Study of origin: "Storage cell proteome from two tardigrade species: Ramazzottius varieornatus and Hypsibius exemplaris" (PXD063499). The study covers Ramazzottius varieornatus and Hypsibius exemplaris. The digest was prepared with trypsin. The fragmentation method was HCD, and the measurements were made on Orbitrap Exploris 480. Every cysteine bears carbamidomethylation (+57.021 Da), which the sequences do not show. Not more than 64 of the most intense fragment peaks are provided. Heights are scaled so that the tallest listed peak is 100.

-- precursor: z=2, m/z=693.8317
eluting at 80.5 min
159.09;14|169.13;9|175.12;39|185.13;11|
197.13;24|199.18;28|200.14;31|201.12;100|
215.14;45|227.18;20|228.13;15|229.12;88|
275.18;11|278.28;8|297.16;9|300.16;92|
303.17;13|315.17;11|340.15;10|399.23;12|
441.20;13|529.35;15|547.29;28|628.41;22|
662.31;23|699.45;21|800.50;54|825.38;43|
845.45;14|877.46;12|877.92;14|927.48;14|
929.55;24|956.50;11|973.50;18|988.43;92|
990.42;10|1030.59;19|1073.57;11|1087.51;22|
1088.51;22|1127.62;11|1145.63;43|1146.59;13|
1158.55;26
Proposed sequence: DIAVYYDSAVDR (confident)
Chemical formula: C61H91N15O22
Monoisotopic mass: 1385.6463 Da
Matched intensity: 50%
Cleavages seen: 7 of 11
Protein match: Uncharacterized protein (RvY_08450-1, A0A1D1VBH2)
Location: 140-151
Protein's organism: Ramazzottius varieornatus
Stretches of unproven order: D1-I2, S8-D11
Assignments: y1 175.12 | IA internal 185.13 | a2 201.12 | b2 229.12 | b3 300.16 | b4 399.23 | y5 547.29 | y6 662.31 | y7 825.38 | y8 988.43 | y9 1087.51 | y9 M+1 1088.51 | y10 1158.55